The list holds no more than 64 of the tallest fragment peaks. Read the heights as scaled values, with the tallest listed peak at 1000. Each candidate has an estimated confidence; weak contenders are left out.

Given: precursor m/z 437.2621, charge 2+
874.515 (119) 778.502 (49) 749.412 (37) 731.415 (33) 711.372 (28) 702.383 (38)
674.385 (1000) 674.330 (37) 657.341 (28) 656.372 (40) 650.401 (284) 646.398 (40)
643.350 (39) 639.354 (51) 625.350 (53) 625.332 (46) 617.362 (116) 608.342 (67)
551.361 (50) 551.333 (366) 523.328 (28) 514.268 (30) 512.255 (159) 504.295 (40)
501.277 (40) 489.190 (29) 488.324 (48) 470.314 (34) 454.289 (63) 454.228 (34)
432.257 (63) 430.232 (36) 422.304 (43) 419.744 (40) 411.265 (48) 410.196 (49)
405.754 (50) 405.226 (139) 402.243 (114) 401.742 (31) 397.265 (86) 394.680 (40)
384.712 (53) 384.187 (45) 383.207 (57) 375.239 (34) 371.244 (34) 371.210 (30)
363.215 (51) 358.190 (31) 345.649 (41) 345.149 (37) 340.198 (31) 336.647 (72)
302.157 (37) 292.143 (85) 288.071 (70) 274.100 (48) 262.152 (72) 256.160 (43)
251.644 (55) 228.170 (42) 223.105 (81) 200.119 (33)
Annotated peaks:
  262.15 y2 +SR
  375.24 y3 +I
  488.32 y4 +L
  617.36 y5 +E
  674.39 y6 +G
  401.74 y7++ +K
  470.31 y4-H2O
  656.37 y6-H2O
Proposed peptide: AKGELISR, confident, 99%
Mods: none
Monoisotopic mass: 872.5080 Da
Mass error: +1.9 ppm
Cleavages seen: 6 of 7
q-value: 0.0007
Protein match: UPF0434 protein CCNA_00107 (CCNA_00107, B8GXJ8)
Residues: 33-40
Species: Caulobacter vibrioides
Neutral mass: 872.510 Da
Order not shown by the fragments: S7-R8

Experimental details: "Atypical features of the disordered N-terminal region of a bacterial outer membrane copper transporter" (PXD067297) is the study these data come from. The biological material was derived from Caulobacter vibrioides NA1000. The sample: strain: NA1000; medium: PYE. For digestion, trypsin was used. Instrument used: timsTOF Pro.